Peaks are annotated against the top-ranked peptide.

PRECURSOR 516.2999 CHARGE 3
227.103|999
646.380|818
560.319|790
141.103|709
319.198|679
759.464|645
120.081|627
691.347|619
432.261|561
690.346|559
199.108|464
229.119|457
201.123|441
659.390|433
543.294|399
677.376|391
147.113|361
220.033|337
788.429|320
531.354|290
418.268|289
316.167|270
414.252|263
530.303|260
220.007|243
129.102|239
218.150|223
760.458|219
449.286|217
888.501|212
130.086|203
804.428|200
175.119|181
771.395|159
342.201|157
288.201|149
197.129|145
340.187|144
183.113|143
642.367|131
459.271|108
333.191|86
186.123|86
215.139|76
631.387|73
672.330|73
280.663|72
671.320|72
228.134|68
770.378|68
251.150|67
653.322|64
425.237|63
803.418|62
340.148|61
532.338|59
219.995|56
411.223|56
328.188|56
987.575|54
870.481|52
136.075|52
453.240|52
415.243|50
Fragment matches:
y(1) 147.11
y(2) 218.15
y(3) 319.20
y(4) 418.27
y(5) 531.35
y(6) 646.38
y(7) 759.46
y(8) 888.50
y(9) 987.58
b(1) 186.12
b(2) 333.19
b(3) 432.26
b(4) 560.32
b(4)^2+ 280.66
b(5) 659.39
b(6) 788.43
y(1)-H2O 129.10
y(1)-NH3 130.09
y(2)-NH3 201.12
y(8)-H2O 870.48
b(2)-NH3 316.17
b(3)-H2O 414.25
b(4)-NH3 543.29
b(5)-NH3 642.37
b(6)-NH3 771.40
internal VQ 228.13
internal VE 229.12
internal DLV 328.19
internal VEI 342.20
immonium F 120.08
Likeliest peptide: [Carbamidomethyl]-KFVQVEIDLVTAK
Match confidence: about even
Not ruled out: K[Carbamidomethyl]FVQVEIDLVTAK, less likely
From protein: Tropomyosin-2 (Tm2, P09491) | Location: 49-61 | Protein's organism: Drosophila melanogaster | Precursor neutral mass: 1545.878 Da

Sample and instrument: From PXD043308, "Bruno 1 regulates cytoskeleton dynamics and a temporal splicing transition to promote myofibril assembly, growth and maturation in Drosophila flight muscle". Species: Drosophila melanogaster. Digestion of the proteins employed trypsin. Setup: Q Exactive HF, HCD.